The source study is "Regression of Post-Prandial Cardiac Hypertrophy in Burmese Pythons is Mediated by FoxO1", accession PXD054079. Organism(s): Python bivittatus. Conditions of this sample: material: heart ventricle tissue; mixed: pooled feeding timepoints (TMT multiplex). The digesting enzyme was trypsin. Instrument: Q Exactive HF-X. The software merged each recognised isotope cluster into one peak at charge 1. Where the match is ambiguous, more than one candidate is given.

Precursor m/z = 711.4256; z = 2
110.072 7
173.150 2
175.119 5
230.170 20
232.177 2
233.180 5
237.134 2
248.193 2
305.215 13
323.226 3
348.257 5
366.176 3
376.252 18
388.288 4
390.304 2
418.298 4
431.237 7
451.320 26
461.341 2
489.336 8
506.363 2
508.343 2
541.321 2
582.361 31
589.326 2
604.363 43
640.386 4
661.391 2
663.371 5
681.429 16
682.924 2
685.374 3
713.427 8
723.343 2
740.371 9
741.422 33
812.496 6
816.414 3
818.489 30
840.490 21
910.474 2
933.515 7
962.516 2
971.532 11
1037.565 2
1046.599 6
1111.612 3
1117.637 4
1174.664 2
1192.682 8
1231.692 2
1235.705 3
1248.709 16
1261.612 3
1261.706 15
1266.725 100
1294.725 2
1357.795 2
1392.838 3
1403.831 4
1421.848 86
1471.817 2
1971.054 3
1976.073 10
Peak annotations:
m/z 451.32: y1
m/z 582.36: y2
m/z 681.43: y3
m/z 818.49: y4
m/z 933.52: y5
m/z 1046.60: y6
m/z 376.25: b1
m/z 489.34: b2
m/z 604.36: b3
m/z 741.42: b4
m/z 840.49: b5
m/z 971.53: b6
m/z 348.26: a1
m/z 461.34: a2
m/z 713.43: a4
m/z 812.50: a5
m/z 1421.85: precursor
m/z 366.18: internal-LDH
m/z 110.07: imm(H)
m/z 305.22: cleaved tag
Call: [TMTpro]-ALDHVMK[TMTpro]
How sure: almost certain, 99%
Explained intensity: 57%; Bonds covered: 6 of 6; Organism: Python bivittatus; Observed mass: 1420.837 Da; Residues whose order the peaks leave open: none